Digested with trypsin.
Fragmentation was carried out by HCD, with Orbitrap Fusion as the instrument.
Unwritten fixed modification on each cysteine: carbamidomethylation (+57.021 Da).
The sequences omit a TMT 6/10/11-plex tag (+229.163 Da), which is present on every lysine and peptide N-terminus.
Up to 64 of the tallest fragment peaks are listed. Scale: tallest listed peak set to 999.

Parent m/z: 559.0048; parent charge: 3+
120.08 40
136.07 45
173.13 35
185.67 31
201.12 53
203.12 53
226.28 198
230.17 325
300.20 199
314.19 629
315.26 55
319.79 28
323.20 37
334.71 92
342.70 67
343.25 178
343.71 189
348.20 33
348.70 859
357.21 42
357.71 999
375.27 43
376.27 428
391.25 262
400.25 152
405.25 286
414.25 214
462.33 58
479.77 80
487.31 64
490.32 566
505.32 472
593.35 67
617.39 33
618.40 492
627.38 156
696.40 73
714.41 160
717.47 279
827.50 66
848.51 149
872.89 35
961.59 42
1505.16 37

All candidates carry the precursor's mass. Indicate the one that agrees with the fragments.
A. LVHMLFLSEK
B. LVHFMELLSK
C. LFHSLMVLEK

Candidate C. Totals of matched b and y ions: 3 for A, 2 for B and 16 for C.

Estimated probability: 99%
What each peak is:
Imm-F 120.08
internal SL-CO 173.13
internal SL 201.12
tag ion 230.17
b3(2+) 314.19
a1 315.26
b1 343.25
b4-H2O(2+) 348.70
b4(2+) 357.71
y1 376.27
b5-H2O(2+) 405.25
b5(2+) 414.25
a2 462.33
b6(2+) 479.77
y2-H2O 487.31
b2 490.32
y2 505.32
y8(2+) 593.35
y3 618.40
b3 627.38
b4-H2O 696.40
b4 714.41
y4 717.47
b5 827.50
y5 848.51
y6 961.59